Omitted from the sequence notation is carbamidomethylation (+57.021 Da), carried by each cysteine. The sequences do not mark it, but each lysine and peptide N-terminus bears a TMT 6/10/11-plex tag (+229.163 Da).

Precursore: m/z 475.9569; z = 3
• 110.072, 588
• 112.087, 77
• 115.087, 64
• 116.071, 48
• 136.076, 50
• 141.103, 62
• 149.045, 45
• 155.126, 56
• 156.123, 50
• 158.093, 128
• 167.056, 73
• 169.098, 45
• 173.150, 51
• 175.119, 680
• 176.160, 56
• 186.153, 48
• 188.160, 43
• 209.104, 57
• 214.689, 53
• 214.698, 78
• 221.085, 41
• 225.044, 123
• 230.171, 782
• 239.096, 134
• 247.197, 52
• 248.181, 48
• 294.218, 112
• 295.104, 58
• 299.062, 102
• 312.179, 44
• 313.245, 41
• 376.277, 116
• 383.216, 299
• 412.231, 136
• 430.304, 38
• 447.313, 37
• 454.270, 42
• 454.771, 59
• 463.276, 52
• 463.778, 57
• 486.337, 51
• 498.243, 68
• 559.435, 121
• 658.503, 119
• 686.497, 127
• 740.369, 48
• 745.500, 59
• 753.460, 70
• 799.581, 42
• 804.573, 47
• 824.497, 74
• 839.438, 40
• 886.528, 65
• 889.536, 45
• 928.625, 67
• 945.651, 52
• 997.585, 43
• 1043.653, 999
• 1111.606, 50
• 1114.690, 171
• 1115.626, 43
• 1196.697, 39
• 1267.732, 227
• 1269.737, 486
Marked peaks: b5 = 1043.653, whole tag = 230.171, y1 = 175.119, imm. H = 110.072, y3 = 383.216, b6 = 1114.690, y1-NH3 = 158.093, b2 = 686.497, a1 = 559.435, a2 = 658.503, b1²⁺ = 294.218, imm. R-NH3 = 112.087, y4 = 498.243, b4 = 928.625, AH internal = 209.104, y6 = 740.369, y2 = 312.179, b3 = 799.581, y7 = 839.438
Call: KVLEDAHR (prob. 99%)
Modifications: only the fixed ones
Calculated monoisotopic mass: 1424.8505 Da
Error: -1.2 ppm
Matched intensity: 58%
Bonds covered: 7 of 7
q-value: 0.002
Source protein: Uncharacterized protein C1orf50 (C1orf50, Q9BV19)
Protein positions: 94-101
Species: Homo sapiens
Stretches of unproven order: none

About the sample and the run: Sampled organism(s): Homo sapiens. Recorded for this sample: strain: iPSC line with NKX2-1 GFP and SFTPC tdTomato reporters; material: iPSC-derived alveolar epithelial type 2 cells; genotype: doxycycline-inducible KRAS G12D in AAVS1; extract: whole proteome; tmt mix: doxycycline vs vehicle. For digestion, trypsin was used. Data were collected on Q Exactive HF-X. Where isotope peaks gave a fragment's charge, it was converted to its singly charged m/z.